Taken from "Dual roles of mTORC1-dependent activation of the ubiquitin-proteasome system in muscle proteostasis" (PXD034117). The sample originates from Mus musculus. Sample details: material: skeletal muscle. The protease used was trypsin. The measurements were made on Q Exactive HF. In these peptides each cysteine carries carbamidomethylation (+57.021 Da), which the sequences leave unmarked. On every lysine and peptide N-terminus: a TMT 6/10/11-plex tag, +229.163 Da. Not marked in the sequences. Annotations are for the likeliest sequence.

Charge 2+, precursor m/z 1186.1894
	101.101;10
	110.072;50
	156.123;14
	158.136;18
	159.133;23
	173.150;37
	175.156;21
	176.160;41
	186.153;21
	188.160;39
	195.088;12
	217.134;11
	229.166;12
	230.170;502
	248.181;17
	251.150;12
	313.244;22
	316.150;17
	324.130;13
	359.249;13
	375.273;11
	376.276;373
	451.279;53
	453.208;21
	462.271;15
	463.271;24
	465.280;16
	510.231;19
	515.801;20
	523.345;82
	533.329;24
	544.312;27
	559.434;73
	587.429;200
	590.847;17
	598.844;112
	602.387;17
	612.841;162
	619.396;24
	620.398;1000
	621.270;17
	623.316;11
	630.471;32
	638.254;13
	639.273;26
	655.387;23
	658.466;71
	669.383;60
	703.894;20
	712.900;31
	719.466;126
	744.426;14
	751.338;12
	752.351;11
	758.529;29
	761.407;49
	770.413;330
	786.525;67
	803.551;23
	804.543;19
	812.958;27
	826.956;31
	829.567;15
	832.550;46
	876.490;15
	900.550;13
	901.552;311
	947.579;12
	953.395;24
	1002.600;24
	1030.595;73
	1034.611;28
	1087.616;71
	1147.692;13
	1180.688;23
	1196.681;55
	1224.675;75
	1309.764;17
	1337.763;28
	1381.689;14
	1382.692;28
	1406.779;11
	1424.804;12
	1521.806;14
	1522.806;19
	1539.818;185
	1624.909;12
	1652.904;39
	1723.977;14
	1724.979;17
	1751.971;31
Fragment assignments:
- 376.276: y1
- 523.345: y2
- 620.398: y3
- 719.466: y4
- 832.550: y5
- 947.579: y6
- 1034.611: y7
- 1147.692: y8
- 587.429: b1
- 658.466: b2
- 786.525: b3
- 901.552: b4
- 1030.595: b5
- 1087.616: b6
- 1224.675: b7
- 612.841: b7++
- 1337.763: b8
- 669.383: b8++
- 1424.804: b9
- 712.900: b9++
- 1539.818: b10
- 770.413: b10++
- 1652.904: b11
- 826.956: b11++
- 1751.971: b12
- 876.490: b12++
- 359.249: y1-NH3
- 602.387: y3-H2O
- 1406.779: b9-H2O
- 703.894: b9-H2O++
- 1521.806: b10-H2O
- 761.407: b10-H2O++
- 559.434: a1
- 630.471: a2
- 758.529: a3
- 1002.600: a5
- 1196.681: a7
- 1309.764: a8
- 1624.909: a11
- 1723.977: a12
- 195.088: internal GH
- 251.150: internal HL
- 316.150: internal LSD
- 324.130: internal EGH
- 453.208: internal HLSD
- 110.072: immonium H
- 230.170: cleaved tag
- 1522.806: b10-H2O isotope
- 1724.979: a12 isotope
Proposed peptides:
- KAQDEGHLSDIVPFK, 99%
Modified residues: only the fixed ones; Mass error: +5.3 ppm; Bonds covered: 14 of 14; From protein: Trifunctional enzyme subunit beta, mitochondrial (Hadhb, Q99JY0); Residues: 255-269; Species: Mus musculus; Order taken from the database: none